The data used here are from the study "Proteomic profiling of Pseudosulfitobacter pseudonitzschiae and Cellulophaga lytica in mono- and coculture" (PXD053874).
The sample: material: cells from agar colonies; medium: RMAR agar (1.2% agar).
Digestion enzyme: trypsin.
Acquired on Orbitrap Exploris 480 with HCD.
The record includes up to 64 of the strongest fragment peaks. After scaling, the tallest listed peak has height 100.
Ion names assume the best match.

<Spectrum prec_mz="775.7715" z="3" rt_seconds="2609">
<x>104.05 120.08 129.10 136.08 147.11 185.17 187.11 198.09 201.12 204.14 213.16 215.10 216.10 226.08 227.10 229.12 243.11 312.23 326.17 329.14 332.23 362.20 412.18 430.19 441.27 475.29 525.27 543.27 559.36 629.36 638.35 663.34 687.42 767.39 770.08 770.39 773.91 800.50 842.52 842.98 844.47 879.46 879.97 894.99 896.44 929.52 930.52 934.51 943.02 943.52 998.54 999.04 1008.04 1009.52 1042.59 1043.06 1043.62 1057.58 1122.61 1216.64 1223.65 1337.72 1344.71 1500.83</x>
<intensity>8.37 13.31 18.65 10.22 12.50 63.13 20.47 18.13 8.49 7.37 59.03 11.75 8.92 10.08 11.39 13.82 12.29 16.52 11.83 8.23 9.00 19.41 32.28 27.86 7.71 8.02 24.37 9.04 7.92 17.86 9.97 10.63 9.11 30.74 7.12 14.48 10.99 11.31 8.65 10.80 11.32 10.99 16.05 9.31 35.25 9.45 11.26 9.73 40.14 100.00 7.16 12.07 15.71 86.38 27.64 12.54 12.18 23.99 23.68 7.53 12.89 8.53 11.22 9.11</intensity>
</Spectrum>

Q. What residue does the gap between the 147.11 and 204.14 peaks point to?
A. Delta = 57.03; match: glycine (G) (residue mass 57.02).

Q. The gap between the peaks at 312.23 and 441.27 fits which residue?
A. The spacing of 129.04 matches glutamate (E), whose residue mass is 129.04.

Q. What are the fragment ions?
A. 185.17 = a2, 213.16 = b2, 943.02 = y17 2+, 187.11 = y2-NH3, 129.10 = y1-H2O, 312.23 = b3, 147.11 = y1, 999.04 = y18-NH3 2+, 326.17 = VEP internal, 800.50 = y7, 934.51 = y17-NH3 2+, 687.42 = y6, 1500.83 = y13, 332.23 = y3, 559.36 = y5, 441.27 = b4, 204.14 = y2, 998.54 = y18-H2O 2+

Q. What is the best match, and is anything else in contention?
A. VIVEPTSVDETIEILQNIKGK (very high, 99%)

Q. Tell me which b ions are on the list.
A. b2, b3 and b4.

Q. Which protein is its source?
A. ATPase AAA-2 domain protein (Celly_2413, F0RHG4, Cellulophaga lytica), residues 369 to 389.